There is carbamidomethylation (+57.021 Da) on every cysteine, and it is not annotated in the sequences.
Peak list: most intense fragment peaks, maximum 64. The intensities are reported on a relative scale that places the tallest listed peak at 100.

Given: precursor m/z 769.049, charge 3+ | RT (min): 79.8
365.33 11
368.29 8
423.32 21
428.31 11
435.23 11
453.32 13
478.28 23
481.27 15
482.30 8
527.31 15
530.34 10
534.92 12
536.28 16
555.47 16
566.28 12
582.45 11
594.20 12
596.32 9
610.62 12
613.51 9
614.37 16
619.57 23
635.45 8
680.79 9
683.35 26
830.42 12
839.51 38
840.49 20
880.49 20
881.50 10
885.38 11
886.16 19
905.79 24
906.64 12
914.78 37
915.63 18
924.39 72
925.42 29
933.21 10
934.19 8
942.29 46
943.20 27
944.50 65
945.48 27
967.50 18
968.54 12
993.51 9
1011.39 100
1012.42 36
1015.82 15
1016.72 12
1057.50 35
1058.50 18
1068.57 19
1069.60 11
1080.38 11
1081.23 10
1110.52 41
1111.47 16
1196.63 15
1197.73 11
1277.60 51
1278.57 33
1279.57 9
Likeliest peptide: VHQIPSAM[+15.9949]QTGATQGM[+15.9949]VLFEK (near certain)
Monoisotopic mass: 2304.1242 Da
Share of listed intensity explained: 32%
Backbone bonds with an ion: 12 of 20
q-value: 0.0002
Residues the ladder does not order: V1-Q3, P5-M8, Q9-T10, G11-A12, G15-M16
Assignments: {"b3": 365.33, "y3": 423.32, "b4": 478.28, "y9²⁺": 534.92, "y4": 536.28, "b10²⁺": 555.47, "b12²⁺": 619.57, "y5": 635.45, "y7": 839.51, "y7 13C": 840.49, "b8": 880.49, "b8 13C": 881.50, "b17²⁺": 885.38, "y17²⁺": 914.78, "b18²⁺": 942.29, "y8": 967.50, "y8 13C": 968.54, "b19²⁺": 1015.82, "y9": 1068.57, "y9 13C": 1069.60, "b20²⁺": 1080.38, "y11": 1196.63, "y11 13C": 1197.73}

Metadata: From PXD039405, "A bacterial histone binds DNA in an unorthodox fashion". Experimental condition: organism: Bdellovibrio bacteriovorus; material: cells; extract: sucrose gradient top fraction (soluble cytosolic proteins); method: LTQ Orbitrap Velos, CID, 120 min stepped gradient. Proteins were subjected to digestion with trypsin. MS/MS fragmentation: CID. Fragments were measured at unit resolution, so match them within 0.5 m/z.